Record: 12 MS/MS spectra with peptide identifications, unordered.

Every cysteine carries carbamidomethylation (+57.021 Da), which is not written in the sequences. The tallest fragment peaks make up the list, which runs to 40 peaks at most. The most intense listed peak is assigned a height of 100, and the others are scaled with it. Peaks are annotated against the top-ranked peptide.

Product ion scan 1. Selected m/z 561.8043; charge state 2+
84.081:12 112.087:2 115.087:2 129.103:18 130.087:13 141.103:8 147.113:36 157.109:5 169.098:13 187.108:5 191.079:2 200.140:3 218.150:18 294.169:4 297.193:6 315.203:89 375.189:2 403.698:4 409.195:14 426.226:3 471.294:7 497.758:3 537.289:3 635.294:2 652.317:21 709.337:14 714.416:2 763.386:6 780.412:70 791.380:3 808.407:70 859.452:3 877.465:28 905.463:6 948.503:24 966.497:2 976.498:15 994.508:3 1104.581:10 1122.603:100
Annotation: y1 +K (147.11), y2 +A (218.15), y3 +P (315.20), y5 +GV (471.29), y7 +KD (714.42), y9 +HD (966.50), b2 +RH (294.17), b3 +D (409.20), b4 +K (537.29), b5 +D (652.32), b6 +G (709.34), b7 +V (808.41), b8 +P (905.46), b9 +A (976.50), y1-H2O (129.10), y1-NH3 (130.09), y2-H2O (200.14), y3-H2O (297.19), b5-NH3 (635.29), b7-NH3 (791.38), a7 (780.41), a8 (877.47), a9 (948.50), parent (1122.60), int PA-CO (141.10), int PA (169.10), K-NH3 immonium (84.08), R-NH3 immonium (112.09)
Proposed sequence: RHDKDGVPAK - 0.99
Molecular formula: C47H79N17O15
Explained intensity: 93%
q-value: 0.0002

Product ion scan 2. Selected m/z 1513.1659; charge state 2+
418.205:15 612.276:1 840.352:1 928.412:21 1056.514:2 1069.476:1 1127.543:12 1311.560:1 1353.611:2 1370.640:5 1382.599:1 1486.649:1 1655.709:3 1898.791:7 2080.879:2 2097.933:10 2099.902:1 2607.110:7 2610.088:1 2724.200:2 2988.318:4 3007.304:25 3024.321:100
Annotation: y4 (418.21), y10 (928.41), y11 +K (1056.51), y12 +A (1127.54), y14 +QD (1370.64), b6 (612.28), b9 +GGN (840.35), b11 +TQ (1069.48), b13 +QN (1311.56), b14 +A (1382.60), b17 +GTD (1655.71), b19 +QD (1898.79), b21 +AK (2097.93), y14-NH3 (1353.61), b21-NH3 (2080.88)
Proposed sequence: TAQSHSGGNTQQNAGTDQDAKPGSGPDGGER - 0.90
Molecular formula: C117H185N43O52
Explained intensity: 38%
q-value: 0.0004

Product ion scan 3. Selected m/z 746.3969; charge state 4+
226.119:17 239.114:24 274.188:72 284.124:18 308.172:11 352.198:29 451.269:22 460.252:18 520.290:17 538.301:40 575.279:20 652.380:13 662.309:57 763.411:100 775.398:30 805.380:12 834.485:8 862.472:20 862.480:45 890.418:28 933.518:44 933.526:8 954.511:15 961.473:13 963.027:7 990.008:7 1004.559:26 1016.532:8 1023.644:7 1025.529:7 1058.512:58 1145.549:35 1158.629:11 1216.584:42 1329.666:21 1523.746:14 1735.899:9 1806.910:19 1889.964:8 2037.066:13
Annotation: y2 +VR (274.19), y4 +AD (460.25), y5 +D (575.28), y6 +S (662.31), y7 +L (775.40), y8 +D (890.42), y10 +PA (1058.51), y11 +S (1145.55), y12 +A (1216.58), y13 +L (1329.67), y15 +GH (1523.75), y17 +VL (1735.90), y20 2+ +ATA (990.01), y21 2+ +A (1025.53), b2 +TH (239.11), b3 +L (352.20), b4 +V (451.27), b5 +S (538.30), b7 +PQ (763.41), b8 +V (862.48), b9 +A (933.52), b10 +A (1004.56), b20 2+ (963.03), y19-H2O (1889.96), y21-H2O 2+ (1016.53), b5-H2O (520.29), b12-H2O (1158.63), a8 (834.49), int PQ (226.12), int PAD (284.12), int LGH (308.17)
Proposed sequence: THLVSPQVAAATAVLGHLASPADLSDADVR - 0.99
Molecular formula: C129H212N38O43
Explained intensity: 88%
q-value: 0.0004

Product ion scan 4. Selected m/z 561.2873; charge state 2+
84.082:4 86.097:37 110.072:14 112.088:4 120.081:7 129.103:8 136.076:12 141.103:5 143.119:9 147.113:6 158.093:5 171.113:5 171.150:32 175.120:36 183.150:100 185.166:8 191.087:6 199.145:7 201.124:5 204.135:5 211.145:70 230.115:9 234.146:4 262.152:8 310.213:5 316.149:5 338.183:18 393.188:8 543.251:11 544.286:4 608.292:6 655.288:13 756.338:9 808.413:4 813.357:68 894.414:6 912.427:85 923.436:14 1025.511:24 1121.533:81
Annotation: y1 +K (147.11), y5 (608.29), y7 +SL (808.41), y8 +D (923.44), b2 +VV (199.15), y1-H2O (129.10), y2-NH3 (201.12), a2 (171.15), K-NH3 immonium (84.08), L/I immonium (86.10)
Proposed sequence: VVDSLMQMAK - 0.90
Molecular formula: C47H84N12O15S2
Explained intensity: 16%
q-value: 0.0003

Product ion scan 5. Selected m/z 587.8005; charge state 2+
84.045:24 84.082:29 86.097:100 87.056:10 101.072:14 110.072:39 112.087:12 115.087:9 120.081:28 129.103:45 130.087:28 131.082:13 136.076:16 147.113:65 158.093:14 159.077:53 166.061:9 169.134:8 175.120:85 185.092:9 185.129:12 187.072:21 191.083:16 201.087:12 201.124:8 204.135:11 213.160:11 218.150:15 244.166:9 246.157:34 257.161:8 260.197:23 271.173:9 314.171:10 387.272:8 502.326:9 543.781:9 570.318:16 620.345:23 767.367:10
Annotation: y1 +K (147.11), y2 +I (260.20), b2 +DA (187.07), y1-H2O (129.10), y1-NH3 (130.09), a2 (159.08), E-H2O immonium (84.05), K-NH3 immonium (84.08), L/I immonium (86.10)
Proposed sequence: DADGGTVAVEIK - 0.90
Molecular formula: C49H83N13O20
Explained intensity: 44%
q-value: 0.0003

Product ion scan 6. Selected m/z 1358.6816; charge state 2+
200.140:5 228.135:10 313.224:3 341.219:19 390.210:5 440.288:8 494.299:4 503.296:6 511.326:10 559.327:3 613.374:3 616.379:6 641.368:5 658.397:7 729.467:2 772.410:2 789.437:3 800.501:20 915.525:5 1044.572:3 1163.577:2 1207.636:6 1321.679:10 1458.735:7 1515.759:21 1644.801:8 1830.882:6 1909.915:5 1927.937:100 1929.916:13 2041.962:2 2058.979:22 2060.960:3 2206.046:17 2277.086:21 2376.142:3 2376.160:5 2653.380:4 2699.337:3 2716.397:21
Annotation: y3 +SQR (390.21), y4 +L (503.30), y5 +I (616.38), y6 +I (729.47), y7 +A (800.50), y8 +D (915.53), y9 +E (1044.57), y10 +Y (1207.64), y11 +N (1321.68), y12 +H (1458.74), y13 +G (1515.76), y14 +E (1644.80), y15 +W (1830.88), y16 +P (1927.94), y17 +M (2058.98), y18 +F (2206.05), y19 +A (2277.09), y20 +V (2376.14), b2 +NL (228.14), b3 +L (341.22), b4 +V (440.29), b5 +A (511.33), b6 +F (658.40), b7 +M (789.44), y16-H2O (1909.92), y17-NH3 (2041.96), b5-NH3 (494.30), b6-NH3 (641.37), b7-NH3 (772.41), a2 (200.14), a3 (313.22)
Proposed sequence: NLLVAFMPWEGHNYEDAIILSQR - 0.99
Molecular formula: C124H186N32O35S
Explained intensity: 86%
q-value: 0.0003

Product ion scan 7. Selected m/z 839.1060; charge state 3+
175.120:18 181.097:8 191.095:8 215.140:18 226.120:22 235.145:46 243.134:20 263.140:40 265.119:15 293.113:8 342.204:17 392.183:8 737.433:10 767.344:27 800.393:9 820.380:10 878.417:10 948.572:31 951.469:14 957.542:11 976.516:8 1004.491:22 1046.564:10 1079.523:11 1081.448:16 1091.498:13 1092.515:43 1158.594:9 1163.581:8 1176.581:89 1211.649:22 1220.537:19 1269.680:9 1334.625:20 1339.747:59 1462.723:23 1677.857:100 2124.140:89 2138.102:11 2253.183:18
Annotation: y7 (767.34), y9 +LA (951.47), y11 +GA (1079.52), y12 +P (1176.58), y21 (2124.14), y22 +E (2253.18), b2 +VY (263.14), b3 +E (392.18), b11 (1211.65), b12 +K (1339.75), y8-H2O (820.38), y10-H2O (1004.49), a2 (235.15), int PGA (226.12), int YE-CO (265.12), int YE (293.11)
Proposed sequence: VYEPGLRPVAEKPGALAGMAMTEK - 0.90
Molecular formula: C111H183N29O33S2
Explained intensity: 53%
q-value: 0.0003

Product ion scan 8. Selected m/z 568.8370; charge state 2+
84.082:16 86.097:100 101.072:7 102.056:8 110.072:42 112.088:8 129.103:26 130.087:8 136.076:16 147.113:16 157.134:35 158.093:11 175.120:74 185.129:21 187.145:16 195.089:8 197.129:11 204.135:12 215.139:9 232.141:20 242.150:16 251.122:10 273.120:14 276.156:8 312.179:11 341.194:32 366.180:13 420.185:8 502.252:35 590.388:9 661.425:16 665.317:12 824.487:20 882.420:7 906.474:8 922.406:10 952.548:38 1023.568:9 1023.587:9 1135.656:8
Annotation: y1 +K (147.11), y5 (590.39), y6 +A (661.43), y7 +Y (824.49), y9 +GA (952.55), y10 +A (1023.59), b2 +LA (185.13), b3 +G (242.15), y1-H2O (129.10), y1-NH3 (130.09), a2 (157.13), int TL-CO (187.15), int TL-H2O (197.13), int TL (215.14), K-NH3 immonium (84.08), L/I immonium (86.10), Y immonium (136.08)
Proposed sequence: LAGAYATTLKK - 0.99
Molecular formula: C52H89N13O15
Explained intensity: 50%
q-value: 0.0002

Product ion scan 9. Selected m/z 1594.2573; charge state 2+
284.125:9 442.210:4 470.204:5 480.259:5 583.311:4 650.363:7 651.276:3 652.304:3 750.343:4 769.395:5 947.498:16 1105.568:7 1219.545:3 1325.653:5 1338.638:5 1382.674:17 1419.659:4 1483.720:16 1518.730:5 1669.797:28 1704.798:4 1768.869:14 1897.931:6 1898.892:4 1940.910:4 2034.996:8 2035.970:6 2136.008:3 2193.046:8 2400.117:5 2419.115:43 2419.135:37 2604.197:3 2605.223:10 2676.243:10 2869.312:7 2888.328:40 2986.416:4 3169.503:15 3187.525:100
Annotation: y4 (480.26), y6 +AV (650.36), y9 +PAE (947.50), y11 +GT (1105.57), y13 +GY (1325.65), y14 +G (1382.67), y15 +T (1483.72), y16 +W (1669.80), y17 +V (1768.87), y18 +E (1897.93), y19 +H (2035.00), y20 +T (2136.01), y21 +G (2193.05), y23 +PE (2419.14), y24 +W (2605.22), y25 +A (2676.24), y25 2+ (1338.64), y27 +PD (2888.33), b6 (583.31), b7 +W (769.40), b13 (1419.66), b14 +V (1518.73), b15 +W (1704.80), parent (3187.53), int PDA (284.13), int PDAW (470.20), int PEGTHE (651.28)
Proposed sequence: SIVPDAWPEGTHEVWTGGYGTPAEAVAAYR - 0.99
Molecular formula: C145H207N37O45
Explained intensity: 78%
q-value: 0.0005

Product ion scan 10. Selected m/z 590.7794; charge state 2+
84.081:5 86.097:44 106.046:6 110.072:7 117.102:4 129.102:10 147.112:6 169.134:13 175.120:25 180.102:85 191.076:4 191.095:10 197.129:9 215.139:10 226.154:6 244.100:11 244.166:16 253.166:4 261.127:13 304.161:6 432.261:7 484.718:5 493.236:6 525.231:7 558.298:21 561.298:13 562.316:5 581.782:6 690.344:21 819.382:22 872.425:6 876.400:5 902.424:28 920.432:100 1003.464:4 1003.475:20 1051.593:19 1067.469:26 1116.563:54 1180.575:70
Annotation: y1 +R (175.12), y2 +E (304.16), y3 +K (432.26), y4 +E (561.30), y5 +E (690.34), y6 +E (819.38), y7 +T (920.43), y8 +M[+15.9949] (1067.47), b2 +LM[+15.9949] (261.13), y7-H2O (902.42), y8-CH4SO (1003.48), y8-H2O 2+ (525.23), b2-CH4SO (197.13), parent-H2O 2+ (581.78), K-NH3 immonium (84.08), L/I immonium (86.10)
Proposed sequence: LM[+15.9949]TEEEKER - 0.99
Molecular formula: C47H81N13O20S
Explained intensity: 48%
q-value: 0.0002

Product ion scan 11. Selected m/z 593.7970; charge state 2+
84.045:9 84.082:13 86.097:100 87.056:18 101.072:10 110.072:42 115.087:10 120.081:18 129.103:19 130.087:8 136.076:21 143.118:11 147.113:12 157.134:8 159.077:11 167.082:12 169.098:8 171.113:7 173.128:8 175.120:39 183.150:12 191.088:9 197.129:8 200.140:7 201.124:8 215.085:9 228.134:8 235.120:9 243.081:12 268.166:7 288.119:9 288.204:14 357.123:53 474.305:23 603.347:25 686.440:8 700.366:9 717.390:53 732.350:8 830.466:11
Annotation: y1 +R (175.12), y2 +L (288.20), y4 +SV (474.31), y5 +E (603.35), y6 +N (717.39), b2 +[-17.0265]-QM (243.08), b3 +N (357.12), y6-NH3 (700.37), a1 (84.05), a2 (215.09), int NL-CO (200.14), int NL (228.13), L/I immonium (86.10), N immonium (87.06), Q immonium (101.07)
Proposed sequence: [-17.0265]-QMNLNESVLR - 0.99
Molecular formula: C49H83N15O17S
Explained intensity: 57%
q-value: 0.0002

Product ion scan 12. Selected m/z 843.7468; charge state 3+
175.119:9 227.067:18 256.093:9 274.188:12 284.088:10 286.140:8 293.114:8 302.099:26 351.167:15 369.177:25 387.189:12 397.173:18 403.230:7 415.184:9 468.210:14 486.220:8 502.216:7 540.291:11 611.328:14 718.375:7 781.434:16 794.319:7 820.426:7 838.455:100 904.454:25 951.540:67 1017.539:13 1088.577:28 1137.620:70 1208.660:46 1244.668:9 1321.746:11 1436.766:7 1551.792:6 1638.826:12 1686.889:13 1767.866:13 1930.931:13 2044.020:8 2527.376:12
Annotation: y1 +R (175.12), y2 +V (274.19), y3 +E (403.23), y4 +H (540.29), y5 +A (611.33), y7 +GL (781.43), y8 +G (838.46), y9 +L (951.54), y10 +W (1137.62), y11 +A (1208.66), y12 +L (1321.75), y13 +D (1436.77), y14 +D (1551.79), y15 +S (1638.83), y16 +E (1767.87), y17 +Y (1930.93), y18 +L (2044.02), b3 +EDG (302.10), b4 +I (415.18), b5 +A (486.22), b2-H2O (227.07), b3-H2O (284.09), b4-H2O (397.17), b5-H2O (468.21), a4 (387.19), int DGI (286.14), int YE (293.11)
Proposed sequence: EDGIALYESDDLAWLGGLAHEVR - 0.99
Molecular formula: C112H169N29O38
Explained intensity: 76%
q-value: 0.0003

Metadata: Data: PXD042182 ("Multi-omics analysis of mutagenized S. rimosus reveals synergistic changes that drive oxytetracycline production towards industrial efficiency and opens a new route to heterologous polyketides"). Sample source (organism): Streptomyces rimosus subsp. rimosus. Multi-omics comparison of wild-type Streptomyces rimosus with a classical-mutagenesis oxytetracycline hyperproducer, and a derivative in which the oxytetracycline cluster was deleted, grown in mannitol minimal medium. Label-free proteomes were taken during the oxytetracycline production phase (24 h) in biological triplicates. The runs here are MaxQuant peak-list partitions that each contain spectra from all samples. Cleavage enzyme: trypsin. The spectra were recorded on Q Exactive HF. The peak lists were processed by MaxQuant, which moves fragments of known charge to their 1+ m/z.